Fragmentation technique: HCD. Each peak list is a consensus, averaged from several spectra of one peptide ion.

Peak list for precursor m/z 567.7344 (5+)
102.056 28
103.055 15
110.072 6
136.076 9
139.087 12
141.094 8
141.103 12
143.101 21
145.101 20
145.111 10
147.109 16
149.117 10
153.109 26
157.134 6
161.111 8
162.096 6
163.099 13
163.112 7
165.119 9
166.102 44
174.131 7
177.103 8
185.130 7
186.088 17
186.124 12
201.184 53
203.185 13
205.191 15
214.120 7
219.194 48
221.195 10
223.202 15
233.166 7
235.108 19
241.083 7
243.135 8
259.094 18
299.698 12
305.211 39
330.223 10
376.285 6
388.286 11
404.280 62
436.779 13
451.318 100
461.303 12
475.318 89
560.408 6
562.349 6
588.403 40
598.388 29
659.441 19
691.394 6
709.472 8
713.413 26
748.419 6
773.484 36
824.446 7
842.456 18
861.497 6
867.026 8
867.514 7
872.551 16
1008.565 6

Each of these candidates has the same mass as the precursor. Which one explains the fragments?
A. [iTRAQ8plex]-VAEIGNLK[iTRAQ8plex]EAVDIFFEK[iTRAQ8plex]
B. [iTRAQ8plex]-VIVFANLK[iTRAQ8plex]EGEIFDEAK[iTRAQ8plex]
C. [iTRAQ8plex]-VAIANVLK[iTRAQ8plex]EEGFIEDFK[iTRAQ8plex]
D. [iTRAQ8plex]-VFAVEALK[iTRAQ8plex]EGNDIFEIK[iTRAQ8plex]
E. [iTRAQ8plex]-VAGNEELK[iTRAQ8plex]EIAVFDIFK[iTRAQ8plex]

Choose C, [iTRAQ8plex]-VAIANVLK[iTRAQ8plex]EEGFIEDFK[iTRAQ8plex]. Matched ions (b and y): 4 for A, 3 for B, 13 for C, 2 for D and 5 for E.

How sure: confident, 99%
Ions assigned: 102.056 = Imm-E; 157.134 = AI-28 internal; 185.130 = AI internal; 186.088 = AN internal; 186.124 = NV-28 internal; 214.120 = NV internal; 241.083 = EE-18 internal; 243.135 = IE internal; 259.094 = EE internal; 299.698 = y2^2; 305.211 = intact tag; 376.285 = a1; 404.280 = b1; 451.318 = y1; 475.318 = b2; 560.408 = a3; 562.349 = K[iTRAQ8plex]E internal; 588.403 = b3; 598.388 = y2; 659.441 = b4; 691.394 = K[iTRAQ8plex]EE internal; 709.472 = b8^2; 713.413 = y3; 748.419 = K[iTRAQ8plex]EEG internal; 773.484 = b5; 824.446 = y4-18; 842.456 = y4; 867.026 = b11^2; 867.514 = b11^2 iso1; 872.551 = b6